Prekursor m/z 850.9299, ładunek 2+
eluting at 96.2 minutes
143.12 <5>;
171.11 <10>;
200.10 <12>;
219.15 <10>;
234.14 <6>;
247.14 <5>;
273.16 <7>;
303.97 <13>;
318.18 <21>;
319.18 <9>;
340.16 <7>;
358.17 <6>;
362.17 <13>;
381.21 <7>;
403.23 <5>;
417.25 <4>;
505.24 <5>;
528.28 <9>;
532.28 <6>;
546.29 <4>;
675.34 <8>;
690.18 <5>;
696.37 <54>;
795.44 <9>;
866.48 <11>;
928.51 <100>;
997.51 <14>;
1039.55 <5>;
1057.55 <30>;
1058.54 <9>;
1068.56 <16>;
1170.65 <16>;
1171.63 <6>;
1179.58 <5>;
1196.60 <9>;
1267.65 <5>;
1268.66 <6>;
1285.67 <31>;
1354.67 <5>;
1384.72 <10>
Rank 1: GAAFSAQAMAVPAFFSK
Match confidence: confident, 99%
Other possibilities: -
Modifications: none
Mass error: +3.5 ppm
Bonds covered: 12 of 16
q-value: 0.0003
Source protein: Green-sensitive opsin-1 (opn1mw1, Q9W6A5)
Explained peaks:
mz,ion
200.10,b3
234.14,y2
381.21,y3
505.24,b6
528.28,y4
696.37,y6
795.44,y7
866.48,y8
997.51,y9
1068.56,y10
1179.58,y11-NH3
1196.60,y11
1267.65,y12
1268.66,y12 M+1
1354.67,y13
Likely also present: AVFVDLEPTVIDEVR [z=2] - b2 171.11, b3 318.18, y3 403.23, b4 417.25, b5 532.28, y8 928.51, y9 1057.55, y11 1285.67

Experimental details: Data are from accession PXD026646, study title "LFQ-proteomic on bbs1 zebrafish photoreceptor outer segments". Species: Danio rerio. The sample: material: photoreceptor outer segments (retina); genotype: wild type sibling; time: adult, 5 months; extract: sucrose gradient enriched outer segments. Digestion of the proteins employed trypsin. Run on Q Exactive HF, fragmented with HCD.